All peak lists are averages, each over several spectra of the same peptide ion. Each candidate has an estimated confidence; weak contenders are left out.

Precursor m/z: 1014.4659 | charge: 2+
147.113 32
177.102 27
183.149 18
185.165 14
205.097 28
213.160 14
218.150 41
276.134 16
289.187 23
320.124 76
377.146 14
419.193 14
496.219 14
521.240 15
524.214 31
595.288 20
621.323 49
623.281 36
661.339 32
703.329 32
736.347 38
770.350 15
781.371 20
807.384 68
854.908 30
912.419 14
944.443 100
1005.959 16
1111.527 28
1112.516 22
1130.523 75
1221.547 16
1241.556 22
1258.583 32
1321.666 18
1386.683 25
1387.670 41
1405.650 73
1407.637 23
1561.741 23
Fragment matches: 147.113 -> y1, 177.102 -> a2, 205.097 -> b2, 218.150 -> y2, 276.134 -> int(FQ), 289.187 -> y3, 320.124 -> b3, 419.193 -> int(DFGV), 496.219 -> a5, 524.214 -> b5, 595.288 -> a6, 621.323 -> y7, 623.281 -> b6, 703.329 -> y13^2, 736.347 -> y8, 770.350 -> b7, 781.371 -> y15^2, 807.384 -> y9, 854.908 -> y16^2, 912.419 -> y17^2, 944.443 -> y10, 1005.959 -> parent-NH3^2, 1112.516 -> y11-H2O, 1130.523 -> y11, 1221.547 -> b10, 1241.556 -> y12-NH3, 1258.583 -> y12, 1405.650 -> y13, 1561.741 -> y15
Potential peptides:
* GFDFGVFQWHADGSSTAAK: 99%
Chemical formula: C93H126N24O28
Matched intensity: 80%
Cleavages seen: 14 of 18
Stretches of unproven order: G1-F2, G13-T16

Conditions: The sample derives from Escherichia coli. The data were collected using HCD fragmentation.